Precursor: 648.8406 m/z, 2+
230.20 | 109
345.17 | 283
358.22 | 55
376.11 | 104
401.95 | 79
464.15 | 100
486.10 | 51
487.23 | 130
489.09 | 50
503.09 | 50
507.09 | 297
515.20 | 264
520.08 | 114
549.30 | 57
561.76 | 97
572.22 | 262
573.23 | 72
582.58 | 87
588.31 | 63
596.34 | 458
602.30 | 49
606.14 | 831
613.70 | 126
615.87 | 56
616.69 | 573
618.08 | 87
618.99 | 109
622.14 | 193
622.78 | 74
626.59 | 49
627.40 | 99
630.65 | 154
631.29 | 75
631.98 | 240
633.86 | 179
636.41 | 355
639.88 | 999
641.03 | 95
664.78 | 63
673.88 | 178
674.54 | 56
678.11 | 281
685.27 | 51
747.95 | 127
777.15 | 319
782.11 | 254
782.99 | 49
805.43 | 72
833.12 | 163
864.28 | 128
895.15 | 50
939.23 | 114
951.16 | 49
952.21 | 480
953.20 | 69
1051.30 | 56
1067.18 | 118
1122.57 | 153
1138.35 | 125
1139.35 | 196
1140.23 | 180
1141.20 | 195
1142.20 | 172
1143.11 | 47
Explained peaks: b1 at 345.17 | b2 at 401.95 | a3 at 487.23 | y5-NH3 at 503.09 | b3 at 515.20 | y5 at 520.08 | y6 at 618.99 | prec-H2O(2+) at 639.88 | b4 at 678.11 | b5 at 777.15 | y7 at 782.11 | y7 iso1 at 782.99 | b6 at 864.28 | y8 at 895.15 | b7 at 951.16 | y9 at 952.21 | y9 iso1 at 953.20
Top hit: [TMT6plex]-DGLYVSSNGR
Posterior probability: 99%
Other contenders: -
PTMs: a TMT 6/10/11-plex tag on the N-terminus
Formula: C52[13C]4H90N15[15N]O19
Precursor mass error: -0.5 ppm
Intensity explained: 34%
Bonds covered: 7 of 9
Taxon: Mus musculus
Measured neutral mass: 1295.667 Da

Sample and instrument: Organism: Mus musculus. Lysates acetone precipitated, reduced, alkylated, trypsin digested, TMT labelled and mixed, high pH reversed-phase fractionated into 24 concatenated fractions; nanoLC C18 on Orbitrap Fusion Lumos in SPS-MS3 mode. Enzyme: trypsin. Fragmented by CID. Fragment m/z values are accurate only to about 0.5.